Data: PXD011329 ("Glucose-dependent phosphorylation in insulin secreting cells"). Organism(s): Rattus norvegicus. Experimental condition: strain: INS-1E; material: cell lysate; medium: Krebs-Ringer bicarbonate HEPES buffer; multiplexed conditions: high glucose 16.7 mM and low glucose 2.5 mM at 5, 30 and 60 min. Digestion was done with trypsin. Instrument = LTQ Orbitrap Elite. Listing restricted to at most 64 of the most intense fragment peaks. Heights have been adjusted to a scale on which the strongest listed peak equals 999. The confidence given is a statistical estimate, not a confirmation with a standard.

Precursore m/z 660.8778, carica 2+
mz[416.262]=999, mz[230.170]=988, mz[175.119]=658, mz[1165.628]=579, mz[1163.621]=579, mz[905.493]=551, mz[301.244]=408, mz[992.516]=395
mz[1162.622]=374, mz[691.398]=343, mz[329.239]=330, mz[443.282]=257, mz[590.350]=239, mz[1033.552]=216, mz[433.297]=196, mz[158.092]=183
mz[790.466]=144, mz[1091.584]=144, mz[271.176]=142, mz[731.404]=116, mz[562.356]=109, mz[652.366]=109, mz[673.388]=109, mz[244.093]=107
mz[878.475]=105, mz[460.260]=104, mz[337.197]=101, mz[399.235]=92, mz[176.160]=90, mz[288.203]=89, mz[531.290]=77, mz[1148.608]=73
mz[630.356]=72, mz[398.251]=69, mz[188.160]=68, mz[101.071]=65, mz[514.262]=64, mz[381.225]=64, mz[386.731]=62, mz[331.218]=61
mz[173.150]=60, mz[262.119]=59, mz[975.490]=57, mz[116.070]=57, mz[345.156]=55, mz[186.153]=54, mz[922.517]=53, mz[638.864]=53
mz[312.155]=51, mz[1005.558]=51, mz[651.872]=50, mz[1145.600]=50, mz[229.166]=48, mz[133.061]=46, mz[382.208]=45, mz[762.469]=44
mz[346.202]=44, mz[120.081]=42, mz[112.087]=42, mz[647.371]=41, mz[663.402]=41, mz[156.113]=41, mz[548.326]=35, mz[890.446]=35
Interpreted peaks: y1 +R at 175.119, y2 +I at 288.203, y3 +Q at 416.262, y4 +D at 531.290, y5 +V at 630.356, y6 +T at 731.404, y7 +F at 878.475, y8 +N at 992.516, b1 +[TMT6plex]-V at 329.239, b2 +N at 443.282, b3 +F at 590.350, b4 +T at 691.398, b5 +V at 790.466, b6 +D at 905.493, b7 +Q at 1033.552, y1-NH3 at 158.092, y2-NH3 at 271.176, y3-H2O at 398.251, y3-NH3 at 399.235, y4-NH3 at 514.262, y8-NH3 at 975.490, b4-H2O at 673.388, a1 at 301.244, a3 at 562.356, a4 at 663.402, a5 at 762.469, a7 at 1005.558, precursor-H2O^2 at 651.872, precursor-NH3^2 at 652.366, int. DQ at 244.093, int. NF at 262.119, immonium Q at 101.071, immonium R-NH3 at 112.087, immonium F at 120.081, intact tag at 230.170
Call: [TMT6plex]-VNFTVDQIR
How sure: confident
Competing matches: none in contention
PTMs: a TMT 6/10/11-plex tag on the N-terminus | Monoisotopic mass: 1319.7400 Da | Precursor error: +0.8 ppm | Intensity explained: 69% | Bonds covered: 8 of 8 | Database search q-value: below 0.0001 | Protein match: Elongation factor 2 (Eef2, P05197) | Location: 2-10 | Protein's organism: Rattus norvegicus | Observed mass: 1319.741 Da | Order taken from the database: none